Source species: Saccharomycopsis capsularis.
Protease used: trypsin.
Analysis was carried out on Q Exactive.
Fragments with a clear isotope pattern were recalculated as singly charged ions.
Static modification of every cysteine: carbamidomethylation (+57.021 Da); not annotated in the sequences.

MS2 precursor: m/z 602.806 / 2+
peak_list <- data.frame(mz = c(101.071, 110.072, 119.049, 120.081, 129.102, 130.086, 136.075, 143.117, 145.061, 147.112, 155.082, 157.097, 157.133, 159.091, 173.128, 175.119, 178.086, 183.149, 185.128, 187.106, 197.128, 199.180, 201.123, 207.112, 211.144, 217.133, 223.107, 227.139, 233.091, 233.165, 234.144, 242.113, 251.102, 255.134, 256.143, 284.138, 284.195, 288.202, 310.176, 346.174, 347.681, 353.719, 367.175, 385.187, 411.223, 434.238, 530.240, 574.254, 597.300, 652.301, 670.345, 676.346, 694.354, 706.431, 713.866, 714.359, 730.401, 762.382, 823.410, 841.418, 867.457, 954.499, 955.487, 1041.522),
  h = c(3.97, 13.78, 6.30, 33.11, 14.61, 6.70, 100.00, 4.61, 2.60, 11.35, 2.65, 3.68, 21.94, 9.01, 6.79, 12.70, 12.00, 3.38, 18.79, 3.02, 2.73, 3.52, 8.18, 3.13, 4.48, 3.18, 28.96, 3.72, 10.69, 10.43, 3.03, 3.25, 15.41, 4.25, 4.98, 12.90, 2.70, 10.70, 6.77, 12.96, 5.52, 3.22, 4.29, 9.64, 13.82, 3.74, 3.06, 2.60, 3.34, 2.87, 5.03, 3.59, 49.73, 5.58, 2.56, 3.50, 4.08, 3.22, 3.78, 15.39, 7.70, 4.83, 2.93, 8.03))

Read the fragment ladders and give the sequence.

Precursor m/z 602.806 at 2+ works out to 1203.597 Da neutral mass.

y ions read from the C-terminal end; the starting point is water plus a proton (19.018):
y1 147.112: +128.094 = K
y2 310.176: +163.064 = Y
y3 411.223: +101.047 = T
y4 597.300: +186.077 = W
y5 694.354: +97.054 = P
y6 841.418: +147.064 = F
y7 954.499: +113.081 = L/I
Gap from the last y ion to MH+: 250.11 = possibly S + Y (order not shown)

Combined: <250.11>LFPWTYK. These steps give only the mass of each gap. Leu and Ile weigh the same, so both are written L.

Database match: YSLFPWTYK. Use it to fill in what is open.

The gap of 250.11 is YS, calculated 250.095.
The peptide's calculated mass is 1203.596 Da.

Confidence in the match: confident
Explained peaks: 147.112 -> y1 +K, 310.176 -> y2 +Y, 411.223 -> y3 +T, 597.300 -> y4 +W, 694.354 -> y5 +P, 347.681 -> y5++, 841.418 -> y6 +F, 954.499 -> y7 +L, 251.102 -> b2 +YS, 129.102 -> y1-H2O, 130.086 -> y1-NH3, 676.346 -> y5-H2O, 823.410 -> y6-H2O, 233.091 -> b2-H2O, 346.174 -> b3-H2O, 223.107 -> a2, 173.128 -> internal-SL-CO, 201.123 -> internal-SL, 256.143 -> internal-PW-CO, 284.138 -> internal-PW, 367.175 -> internal-PWT-H2O, 385.187 -> internal-PWT, 120.081 -> F immonium, 136.075 -> Y immonium, 159.091 -> W immonium